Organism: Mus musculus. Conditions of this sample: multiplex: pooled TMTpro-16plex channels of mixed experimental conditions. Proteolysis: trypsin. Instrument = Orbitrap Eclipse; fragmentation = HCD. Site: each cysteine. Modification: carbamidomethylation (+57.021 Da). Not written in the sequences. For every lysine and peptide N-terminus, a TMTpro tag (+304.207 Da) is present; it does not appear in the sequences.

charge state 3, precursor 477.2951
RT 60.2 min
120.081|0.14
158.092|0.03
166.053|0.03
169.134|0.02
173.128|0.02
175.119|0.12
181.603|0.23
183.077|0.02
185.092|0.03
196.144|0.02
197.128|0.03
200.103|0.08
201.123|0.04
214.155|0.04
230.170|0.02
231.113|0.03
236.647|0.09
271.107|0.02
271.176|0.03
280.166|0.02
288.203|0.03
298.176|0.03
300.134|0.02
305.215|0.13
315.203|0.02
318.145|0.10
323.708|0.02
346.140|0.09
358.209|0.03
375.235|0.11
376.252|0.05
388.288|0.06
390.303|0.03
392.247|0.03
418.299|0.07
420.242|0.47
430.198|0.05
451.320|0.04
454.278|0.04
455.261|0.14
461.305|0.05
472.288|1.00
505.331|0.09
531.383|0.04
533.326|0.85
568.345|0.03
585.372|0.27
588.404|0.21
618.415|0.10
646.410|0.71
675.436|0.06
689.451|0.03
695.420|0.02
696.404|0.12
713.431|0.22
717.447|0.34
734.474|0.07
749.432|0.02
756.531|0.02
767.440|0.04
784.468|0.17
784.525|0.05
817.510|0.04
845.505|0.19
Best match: DLLAQLPSLR (confidence 0.99)
Precursor mass error: +0.7 ppm
Backbone bonds with an ion: 9 of 9
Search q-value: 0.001
From protein: Trophoblast glycoprotein (Tpbg, Q9Z0L0)
Location: 234-243
Organism: Mus musculus
Measured neutral mass: 1428.863 Da
Order not shown by the fragments: none
Assigned peaks: y1-NH3 158.092; internal-SL-CO 173.128; y1 175.119; internal-PS 185.092; internal-AQ 200.103; internal-SL 201.123; y4^2+ 236.647; y2-NH3 271.176; internal-LPS-H2O 280.166; y2 288.203; internal-LPS 298.176; tag ion 305.215; y3-NH3 358.209; y3 375.235; a1 392.247; b1 420.242; y4-H2O 454.278; y4-NH3 455.261; y4 472.288; a2 505.331; b2 533.326; y5-NH3 568.345; y5 585.372; a3 618.415; b3 646.410; a4 689.451; y6-H2O 695.420; y6-NH3 696.404; y6 713.431; b4 717.447; y7-NH3 767.440; y7 784.468; a5 817.510; b5 845.505